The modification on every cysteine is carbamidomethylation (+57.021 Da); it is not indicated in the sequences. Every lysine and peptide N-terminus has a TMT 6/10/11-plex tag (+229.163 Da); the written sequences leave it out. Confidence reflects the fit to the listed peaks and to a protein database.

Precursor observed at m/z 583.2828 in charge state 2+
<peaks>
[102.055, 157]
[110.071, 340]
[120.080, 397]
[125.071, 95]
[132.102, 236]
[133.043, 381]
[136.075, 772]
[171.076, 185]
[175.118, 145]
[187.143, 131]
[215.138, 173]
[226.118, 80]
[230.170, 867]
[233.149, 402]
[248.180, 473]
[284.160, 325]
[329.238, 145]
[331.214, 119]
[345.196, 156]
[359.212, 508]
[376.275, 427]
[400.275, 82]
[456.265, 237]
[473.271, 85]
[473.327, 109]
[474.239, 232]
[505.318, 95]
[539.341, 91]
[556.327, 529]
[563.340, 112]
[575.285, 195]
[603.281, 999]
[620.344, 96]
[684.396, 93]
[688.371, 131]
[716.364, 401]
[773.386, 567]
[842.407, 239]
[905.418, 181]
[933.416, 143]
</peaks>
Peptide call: DEELGCTL
Estimated confidence: very strong
Mods: only the fixed ones | Mass error: -2.1 ppm | Share of listed intensity explained: 47% | Cleavage: one end was not made by the enzyme | Stretches of unproven order: none
Fragment matches: 132.102 (y1+), 233.149 (y2+), 345.196 (b1+), 474.239 (b2+), 603.281 (b3+), 716.364 (b4+), 773.386 (b5+), 933.416 (b6+), 215.138 (y2-H2O+), 575.285 (a3+), 688.371 (a4+), 905.418 (a6+), 102.055 (immonium E), 133.043 (immonium C(cam)), 230.170 (cleaved tag)

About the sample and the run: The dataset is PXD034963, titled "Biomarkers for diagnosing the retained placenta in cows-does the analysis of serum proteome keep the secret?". Sample organism: Bos taurus. Cleaved with trypsin. Tandem mass spectra were obtained on Q Exactive.